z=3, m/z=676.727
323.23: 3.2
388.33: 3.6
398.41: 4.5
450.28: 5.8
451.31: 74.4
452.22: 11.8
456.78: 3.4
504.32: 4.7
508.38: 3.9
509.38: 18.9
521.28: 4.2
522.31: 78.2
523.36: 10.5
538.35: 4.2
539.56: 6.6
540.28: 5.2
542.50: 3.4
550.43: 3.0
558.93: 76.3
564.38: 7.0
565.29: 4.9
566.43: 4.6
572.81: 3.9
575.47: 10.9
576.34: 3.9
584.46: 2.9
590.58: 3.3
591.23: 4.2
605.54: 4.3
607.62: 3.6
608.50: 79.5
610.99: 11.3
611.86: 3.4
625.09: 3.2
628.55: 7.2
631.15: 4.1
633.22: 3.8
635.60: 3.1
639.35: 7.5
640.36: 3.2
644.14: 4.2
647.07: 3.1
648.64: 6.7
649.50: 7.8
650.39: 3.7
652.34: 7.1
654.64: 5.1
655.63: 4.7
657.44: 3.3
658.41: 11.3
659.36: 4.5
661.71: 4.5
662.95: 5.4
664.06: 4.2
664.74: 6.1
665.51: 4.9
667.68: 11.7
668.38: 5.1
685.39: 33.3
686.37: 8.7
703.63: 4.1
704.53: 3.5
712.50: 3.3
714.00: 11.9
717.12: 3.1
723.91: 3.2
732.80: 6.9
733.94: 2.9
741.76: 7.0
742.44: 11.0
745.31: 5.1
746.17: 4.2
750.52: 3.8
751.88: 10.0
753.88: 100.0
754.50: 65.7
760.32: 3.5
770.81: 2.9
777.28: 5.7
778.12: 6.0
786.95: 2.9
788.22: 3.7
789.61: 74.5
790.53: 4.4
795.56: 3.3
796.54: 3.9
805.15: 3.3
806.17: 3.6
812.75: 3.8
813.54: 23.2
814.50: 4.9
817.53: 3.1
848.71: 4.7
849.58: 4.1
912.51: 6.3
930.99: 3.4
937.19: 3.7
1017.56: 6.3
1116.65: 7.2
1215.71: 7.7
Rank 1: [TMTpro]-TSPLNAEVVQYAK[TMTpro]
Reliability: firm
Modifications: a TMTpro tag on the N-terminus and a TMTpro tag on K13; Chemical formula: C79[13C]14H152N18[15N]4O27; Matched intensity: 57%; Bonds covered: 7 of 12; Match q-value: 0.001; Precursor neutral mass: 2027.159 Da
Fragment ions:
753.88	b11²⁺
608.50	b9²⁺
522.31	y2
558.93	b8²⁺
789.61	b12²⁺
451.31	y1
685.39	y3
813.54	y4
509.38	b7²⁺
452.22	y1 iso1
523.36	y2 iso1
686.37	y3 iso1
1215.71	b9
1116.65	b8
912.51	y5
1017.56	b7
814.50	y4 iso1
817.53	b5

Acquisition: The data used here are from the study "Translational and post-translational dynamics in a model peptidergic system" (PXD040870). Sample: Rattus norvegicus. Conditions of this sample: strain: Sprague Dawley; material: supraoptic nucleus (neuronal cell bodies); group: treatments mixed within TMT plex: control and 48 h water deprivation; fraction: 13. Cleavage enzyme: trypsin. Mass spectrometer: Orbitrap Fusion Lumos. Fragmentation method: CID. Low-resolution MS/MS; allow 0.5 m/z on fragment masses.